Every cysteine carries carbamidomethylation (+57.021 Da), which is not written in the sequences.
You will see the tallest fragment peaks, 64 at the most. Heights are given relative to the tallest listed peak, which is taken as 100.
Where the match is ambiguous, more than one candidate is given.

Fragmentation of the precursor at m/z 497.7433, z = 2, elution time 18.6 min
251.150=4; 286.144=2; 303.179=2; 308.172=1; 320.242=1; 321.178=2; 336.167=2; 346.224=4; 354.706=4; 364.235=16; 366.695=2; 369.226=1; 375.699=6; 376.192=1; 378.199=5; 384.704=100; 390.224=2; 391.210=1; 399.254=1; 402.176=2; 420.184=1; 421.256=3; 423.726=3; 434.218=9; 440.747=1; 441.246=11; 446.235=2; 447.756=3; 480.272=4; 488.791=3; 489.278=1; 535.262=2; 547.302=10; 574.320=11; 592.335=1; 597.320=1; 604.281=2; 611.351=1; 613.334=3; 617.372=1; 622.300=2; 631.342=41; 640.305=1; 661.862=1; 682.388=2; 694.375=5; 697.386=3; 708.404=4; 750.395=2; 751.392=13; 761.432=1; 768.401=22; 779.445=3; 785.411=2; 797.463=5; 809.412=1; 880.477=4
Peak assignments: 303.179 is y2, 434.218 is y3, 547.302 is y4, 694.375 is y5, 751.392 is y6
Match: GGEGFIMQR, probability 90%
Mass error: +1.9 ppm; Share of listed intensity explained: 11%; Bond coverage: 5 of 8; Source protein: TIGR00266 family protein (MXAN_0412, Q1DF90); Protein positions: 144-152; Precursor neutral mass: 993.472 Da; Residues the ladder does not order: G1-E3, Q8-R9

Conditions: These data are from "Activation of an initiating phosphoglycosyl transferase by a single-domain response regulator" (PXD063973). The sample material stems from Myxococcus xanthus DK 1622. Sample details: strain: DK1622 background; material: cells. The peptides come from proteins digested with trypsin. Peptides were fragmented with HCD and the spectra were recorded on Orbitrap Exploris 480.